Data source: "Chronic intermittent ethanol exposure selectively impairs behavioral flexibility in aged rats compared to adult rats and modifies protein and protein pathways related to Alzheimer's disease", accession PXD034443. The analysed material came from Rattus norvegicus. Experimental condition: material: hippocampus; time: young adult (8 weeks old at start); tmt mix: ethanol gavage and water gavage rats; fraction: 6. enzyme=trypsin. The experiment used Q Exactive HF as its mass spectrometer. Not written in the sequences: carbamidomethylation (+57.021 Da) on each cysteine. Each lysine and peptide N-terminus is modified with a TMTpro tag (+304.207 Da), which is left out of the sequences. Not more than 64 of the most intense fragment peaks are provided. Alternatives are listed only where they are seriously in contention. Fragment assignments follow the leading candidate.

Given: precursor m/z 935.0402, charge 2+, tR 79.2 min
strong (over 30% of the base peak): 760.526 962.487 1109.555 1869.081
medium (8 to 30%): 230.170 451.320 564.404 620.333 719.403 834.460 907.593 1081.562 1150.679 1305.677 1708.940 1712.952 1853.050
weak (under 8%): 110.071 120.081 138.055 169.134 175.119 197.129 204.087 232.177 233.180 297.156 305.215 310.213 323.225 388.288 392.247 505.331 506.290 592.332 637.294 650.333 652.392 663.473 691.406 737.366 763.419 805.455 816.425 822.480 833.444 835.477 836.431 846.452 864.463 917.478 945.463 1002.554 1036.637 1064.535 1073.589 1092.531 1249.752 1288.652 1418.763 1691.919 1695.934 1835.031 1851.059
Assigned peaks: y1 at 451.32, y2 at 564.40, y3 at 663.47, y4 at 760.53, y5 at 907.59, y6 at 1036.64, y7 at 1150.68, y8 at 1249.75, b1 at 392.25, b2 at 506.29, b3 at 620.33, b4 at 719.40, b5 at 833.44, b6 at 962.49, b7 at 1109.56, b9 at 1305.68, b10 at 1418.76, b5-NH3 at 816.43, b6-NH3 at 945.46, b7-NH3 at 1092.53, b9-NH3 at 1288.65, a3 at 592.33, a4 at 691.41, a5 at 805.46, a7 at 1081.56, precursor at 1869.08, int PV-CO at 169.13, int PV at 197.13, int PVL at 310.21, imm(F) at 120.08, tag ion at 305.22
Proposed sequence: SNNVNEFPVLK
Conf.: high, 99%
Formula: C72[13C]14H139N17[15N]4O24 | Calculated monoisotopic mass: 1868.0653 Da | Error: +0.3 ppm | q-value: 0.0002 | Protein match: Exportin-2 (Cse1l, A0ABK0L107) | Protein's organism: Rattus norvegicus | Order not fixed by the main ion series: none